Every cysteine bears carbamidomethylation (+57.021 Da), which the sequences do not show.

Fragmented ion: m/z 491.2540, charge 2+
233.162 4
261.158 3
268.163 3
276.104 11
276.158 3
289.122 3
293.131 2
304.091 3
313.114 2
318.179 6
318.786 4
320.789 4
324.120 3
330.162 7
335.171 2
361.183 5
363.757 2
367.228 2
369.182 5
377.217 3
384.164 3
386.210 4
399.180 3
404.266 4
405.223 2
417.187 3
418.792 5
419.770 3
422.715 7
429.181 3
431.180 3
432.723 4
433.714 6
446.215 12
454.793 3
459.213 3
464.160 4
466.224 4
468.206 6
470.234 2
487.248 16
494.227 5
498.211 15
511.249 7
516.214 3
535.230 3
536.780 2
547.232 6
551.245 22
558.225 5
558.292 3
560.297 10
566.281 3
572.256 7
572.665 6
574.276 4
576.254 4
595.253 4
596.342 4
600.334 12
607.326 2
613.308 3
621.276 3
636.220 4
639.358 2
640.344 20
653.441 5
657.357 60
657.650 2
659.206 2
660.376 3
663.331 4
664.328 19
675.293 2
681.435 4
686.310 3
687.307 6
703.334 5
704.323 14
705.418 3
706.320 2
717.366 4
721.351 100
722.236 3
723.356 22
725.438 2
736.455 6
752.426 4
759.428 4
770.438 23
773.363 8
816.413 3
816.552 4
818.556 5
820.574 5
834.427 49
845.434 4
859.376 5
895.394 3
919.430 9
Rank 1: FLGIM(ox)QEK
Confidence in the match: very high, 99%
Calculated monoisotopic mass: 980.5001 Da
Cleavages seen: 4 of 7
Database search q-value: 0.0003
Stretches of unproven order: M5-K8
Ions assigned: 721.351 -> y6 | 657.357 -> y6-CH4SO | 834.427 -> y7 | 770.438 -> y7-CH4SO | 551.245 -> y4 | 664.328 -> y5 | 487.248 -> y4-CH4SO | 704.323 -> y6-NH3 | 600.334 -> y5-CH4SO | 318.179 -> b3 | 703.334 -> y6-H2O | 361.183 -> y6²⁺ | 233.162 -> a2 | 261.158 -> b2

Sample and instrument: The digest was prepared with trypsin. Recorded on timsTOF Pro.